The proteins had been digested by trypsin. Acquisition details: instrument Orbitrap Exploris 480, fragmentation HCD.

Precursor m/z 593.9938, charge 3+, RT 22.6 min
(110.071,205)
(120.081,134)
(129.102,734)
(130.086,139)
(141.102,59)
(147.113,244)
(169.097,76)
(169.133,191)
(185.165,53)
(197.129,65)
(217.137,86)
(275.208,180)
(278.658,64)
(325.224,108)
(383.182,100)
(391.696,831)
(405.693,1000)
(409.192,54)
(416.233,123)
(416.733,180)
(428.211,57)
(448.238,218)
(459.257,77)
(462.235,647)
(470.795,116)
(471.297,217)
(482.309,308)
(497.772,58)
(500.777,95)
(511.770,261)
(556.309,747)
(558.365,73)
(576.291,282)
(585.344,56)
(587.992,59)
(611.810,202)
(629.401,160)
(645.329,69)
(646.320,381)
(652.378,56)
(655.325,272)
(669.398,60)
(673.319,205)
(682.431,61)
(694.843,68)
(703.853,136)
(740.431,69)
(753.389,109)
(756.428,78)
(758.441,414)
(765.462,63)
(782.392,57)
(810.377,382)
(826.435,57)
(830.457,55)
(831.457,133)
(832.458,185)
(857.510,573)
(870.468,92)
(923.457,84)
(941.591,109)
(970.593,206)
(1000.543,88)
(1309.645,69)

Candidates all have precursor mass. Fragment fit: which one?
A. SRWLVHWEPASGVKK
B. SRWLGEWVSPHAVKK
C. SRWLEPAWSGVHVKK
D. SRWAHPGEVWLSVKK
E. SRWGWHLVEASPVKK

E, sequence SRWGWHLVEASPVKK.

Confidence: 0.85
Not ruled out: SRWGWHIVEASPVKK - 0.10
Peak assignments (best match):
m/z 110.071: imm. H
m/z 129.102: y1-H2O
m/z 130.086: y1-NH3
m/z 147.113: y1
m/z 169.133: internal PV-CO
m/z 197.129: internal PV
m/z 275.208: y2
m/z 325.224: internal PVK
m/z 405.693: b6 2+
m/z 462.235: b7 2+
m/z 511.770: b8 2+
m/z 558.365: y5
m/z 576.291: b9 2+
m/z 587.992: parent-H2O 3+
m/z 611.810: b10 2+
m/z 629.401: y6
m/z 645.329: a5
m/z 646.320: b11-H2O 2+
m/z 655.325: b11 2+
m/z 673.319: b5
m/z 694.843: b12-H2O 2+
m/z 703.853: b12 2+
m/z 740.431: y7-H2O
m/z 753.389: b13 2+
m/z 758.441: y7
m/z 810.377: b6
m/z 857.510: y8
m/z 923.457: b7
m/z 970.593: y9
m/z 1309.645: b11
Probably co-isolated: IQKNPALFNSLPPSQK (3+), giving y4 459.257, y5 556.309, b6 652.378, y6 669.398, y7 756.428, b7 765.462, y8 870.468